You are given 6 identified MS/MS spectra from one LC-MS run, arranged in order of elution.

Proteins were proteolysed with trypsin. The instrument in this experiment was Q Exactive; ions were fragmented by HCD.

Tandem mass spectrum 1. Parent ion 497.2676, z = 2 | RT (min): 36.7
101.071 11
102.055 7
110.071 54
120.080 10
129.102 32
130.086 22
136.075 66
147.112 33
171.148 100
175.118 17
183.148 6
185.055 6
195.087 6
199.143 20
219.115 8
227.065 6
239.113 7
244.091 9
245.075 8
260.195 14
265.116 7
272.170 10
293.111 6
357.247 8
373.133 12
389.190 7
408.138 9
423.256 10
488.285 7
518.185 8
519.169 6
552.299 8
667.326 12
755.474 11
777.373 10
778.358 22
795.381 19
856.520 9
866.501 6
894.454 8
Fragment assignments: 147.112 y1 +K | 260.195 y2 +L | 423.256 y3 +Y | 552.299 y4 +E | 667.326 y5 +D | 795.381 y6 +Q | 894.454 y7 +V | 199.143 b2 +VV | 129.102 y1-18 | 130.086 y1-17 | 777.373 y6-18 | 778.358 y6-17 | 389.190 y6-18(2+) | 171.148 a2 | 227.065 internal-DE-18 | 244.091 internal-QD | 245.075 internal-DE | 265.116 internal-EY-28 | 293.111 internal-EY | 373.133 internal-QDE | 408.138 internal-DEY | 101.071 immonium Q | 102.055 immonium E | 136.075 immonium Y
Best match: VVQDEYLK
Estimated probability: 99%
Modifications: none
Mass error: +2.8 ppm

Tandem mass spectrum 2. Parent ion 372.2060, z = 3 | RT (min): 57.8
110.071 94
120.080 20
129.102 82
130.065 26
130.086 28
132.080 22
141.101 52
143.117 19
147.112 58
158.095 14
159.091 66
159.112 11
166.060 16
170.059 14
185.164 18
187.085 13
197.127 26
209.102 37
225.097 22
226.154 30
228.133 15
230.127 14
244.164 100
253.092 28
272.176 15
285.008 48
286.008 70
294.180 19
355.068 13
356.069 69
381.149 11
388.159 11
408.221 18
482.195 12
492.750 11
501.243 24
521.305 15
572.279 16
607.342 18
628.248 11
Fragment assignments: 147.112 y1 +K | 244.164 y2 +P | 607.342 y5 +SYL | 408.221 y7(2+) +AH | 129.102 y1-18 | 130.086 y1-17 | 226.154 y2-18 | 492.750 y8-17(2+) | 272.176 a2 | 388.159 internal-HSY | 501.243 internal-HSYL | 110.071 immonium H | 159.091 immonium W
Best match: LWAHSYLPK
Estimated probability: 98%
Modifications: none
Mass error: -0.8 ppm
Protein match: Acetylornithine aminotransferase, mitochondrial (DASC09_048690, A0AAV5QST3)

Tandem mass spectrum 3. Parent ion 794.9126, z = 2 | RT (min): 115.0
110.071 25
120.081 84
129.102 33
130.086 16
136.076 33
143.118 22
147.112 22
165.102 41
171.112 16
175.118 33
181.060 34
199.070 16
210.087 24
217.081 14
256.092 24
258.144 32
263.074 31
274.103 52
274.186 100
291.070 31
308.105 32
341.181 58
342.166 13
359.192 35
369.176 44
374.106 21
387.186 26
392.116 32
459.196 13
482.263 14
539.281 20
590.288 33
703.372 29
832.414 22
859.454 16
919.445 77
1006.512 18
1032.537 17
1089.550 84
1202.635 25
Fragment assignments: 175.118 y1 +R | 274.186 y2 +V | 590.288 y5 +SND | 703.372 y6 +I | 832.414 y7 +E | 919.445 y8 +S | 1032.537 y9 +L | 1089.550 y10 +G | 1202.635 y11 +L | 217.081 b2 +ES | 274.103 b3 +G | 387.186 b4 +L | 199.070 b2-18 | 256.092 b3-18 | 369.176 b4-18 | 482.263 b5-18 | 539.281 b6-18 | 359.192 a4 | 143.118 internal-GL-28 | 171.112 internal-GL | 258.144 internal-SGL
Best match: ESGLLGLSEISNDVR
Estimated probability: 99%
Modifications: none
Mass error: +0.1 ppm

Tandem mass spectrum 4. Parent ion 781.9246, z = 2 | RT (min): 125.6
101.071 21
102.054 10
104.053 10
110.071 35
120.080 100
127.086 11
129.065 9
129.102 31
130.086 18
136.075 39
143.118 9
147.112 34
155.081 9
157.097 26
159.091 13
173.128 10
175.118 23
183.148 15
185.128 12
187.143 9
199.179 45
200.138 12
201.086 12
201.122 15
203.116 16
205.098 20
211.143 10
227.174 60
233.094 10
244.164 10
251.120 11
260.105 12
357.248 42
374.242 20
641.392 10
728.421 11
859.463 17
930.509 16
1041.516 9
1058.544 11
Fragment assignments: 147.112 y1 +K | 357.248 y3 +PI | 641.392 y6 +GVQ | 728.421 y7 +S | 859.463 y8 +M | 930.509 y9 +A | 1058.544 y10 +Q | 227.174 b2 +LL | 374.242 b3 +F | 129.102 y1-18 | 130.086 y1-17 | 199.179 a2 | 157.097 internal-GV | 183.148 internal-PI-28 | 211.143 internal-PI | 260.105 internal-MQ | 101.071 immonium Q | 104.053 immonium M | 120.080 immonium F
Best match: LLFMQAMSGVQPIK
Estimated probability: 99%
Modifications: none
Mass error: -0.9 ppm

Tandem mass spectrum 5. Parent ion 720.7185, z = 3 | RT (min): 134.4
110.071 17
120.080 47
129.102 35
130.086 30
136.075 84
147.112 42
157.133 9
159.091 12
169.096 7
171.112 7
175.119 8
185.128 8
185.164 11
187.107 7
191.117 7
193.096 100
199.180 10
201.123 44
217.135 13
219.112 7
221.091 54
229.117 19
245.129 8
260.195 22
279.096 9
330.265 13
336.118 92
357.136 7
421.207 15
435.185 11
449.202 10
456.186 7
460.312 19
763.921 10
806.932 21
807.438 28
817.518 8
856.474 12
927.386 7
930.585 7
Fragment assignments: 147.112 y1 +K | 260.195 y2 +I | 460.312 y4 +SL | 817.518 y7 +MLI | 806.932 y15(2+) | 856.474 y16(2+) +V | 221.091 b2 +GY | 336.118 b3 +D | 449.202 b4 +I | 129.102 y1-18 | 130.086 y1-17 | 193.096 a2 | 421.207 a4 | 169.096 internal-VS-18 | 187.107 internal-VS | 201.123 internal-IS | 217.135 internal-LM-28 | 229.117 internal-DI | 245.129 internal-LM | 279.096 internal-YD | 110.071 immonium H | 136.075 immonium Y | 807.438 y15(2+) iso1
Best match: GYDIVSGGTENHLMLISLIK
Estimated probability: 90%
Modifications: none
Mass error: +1.9 ppm

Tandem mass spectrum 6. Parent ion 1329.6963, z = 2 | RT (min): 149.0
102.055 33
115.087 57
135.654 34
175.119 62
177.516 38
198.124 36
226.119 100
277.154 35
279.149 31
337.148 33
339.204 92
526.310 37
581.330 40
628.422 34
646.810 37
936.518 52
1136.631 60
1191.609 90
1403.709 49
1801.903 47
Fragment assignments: 175.119 y1 +R | 526.310 y4 +ITH | 936.518 y8 | 1136.631 y10 +LS | 1801.903 y16 | 1191.609 y21(2+) | 277.154 b2 +YL | 102.055 immonium E
Best match: YLPQLLEHIENGDLSPEAIITHR
Estimated probability: 90%
Modifications: none
Mass error: -1.2 ppm